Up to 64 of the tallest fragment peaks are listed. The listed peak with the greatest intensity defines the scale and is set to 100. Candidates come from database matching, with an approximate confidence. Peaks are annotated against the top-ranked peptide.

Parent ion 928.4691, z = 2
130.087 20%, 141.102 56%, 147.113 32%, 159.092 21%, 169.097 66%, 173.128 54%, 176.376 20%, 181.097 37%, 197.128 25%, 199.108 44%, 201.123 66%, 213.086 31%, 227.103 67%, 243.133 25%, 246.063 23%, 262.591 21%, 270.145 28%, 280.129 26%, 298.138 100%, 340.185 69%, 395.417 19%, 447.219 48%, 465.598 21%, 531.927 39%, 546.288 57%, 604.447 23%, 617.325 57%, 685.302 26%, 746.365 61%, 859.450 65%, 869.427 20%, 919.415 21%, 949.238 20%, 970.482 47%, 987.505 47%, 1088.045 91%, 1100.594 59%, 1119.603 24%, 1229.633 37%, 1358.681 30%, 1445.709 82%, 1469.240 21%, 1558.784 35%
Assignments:
m/z 298.138: b3
m/z 1445.709: y13
m/z 340.185: int(PEL)
m/z 227.103: int(PE)
m/z 169.097: b2
m/z 201.123: y2-NH3
m/z 859.450: y8
m/z 746.365: y7
m/z 1100.594: y10
m/z 546.288: y5
m/z 617.325: y6
m/z 141.102: a2
m/z 447.219: y4
m/z 987.505: y9
m/z 970.482: y9-NH3
m/z 199.108: int(PE-CO)
m/z 1229.633: y11
m/z 1558.784: y14
m/z 147.113: y1
m/z 1358.681: y12
m/z 270.145: a3
m/z 685.302: int(PELSEE)
m/z 280.129: b3-H2O
m/z 243.133: int(EL)
m/z 869.427: b8
m/z 130.087: y1-NH3
Peptide: APELSEEIQLEAVDNAK [0.99]
PTMs: none; Molecular formula: C79H130N20O31; Theoretical neutral mass: 1854.9211 Da; Precursor error: +1.4 ppm; Matched intensity: 71%; Cleavages seen: 13 of 16; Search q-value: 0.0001; Neutral mass: 1854.924 Da; Residues whose order the peaks leave open: A1-P2, D14-A16

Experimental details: Sample: Mus musculus. Conditions of this sample: strain: AML12; material: hepatocyte cell line cells; genotype: doxycycline-inducible Uhrf2-BioID; treatment: doxycycline + MG-132; dose: doxycycline 10 ug/ml, MG-132 5 uM; medium: DMEM, 10% FBS, 1% penicillin/streptomycin, 50 uM biotin; extract: streptavidin pull-down of biotinylated proteins. Proteolysis was carried out with trypsin. Mass spectrometer used: Q Exactive HF.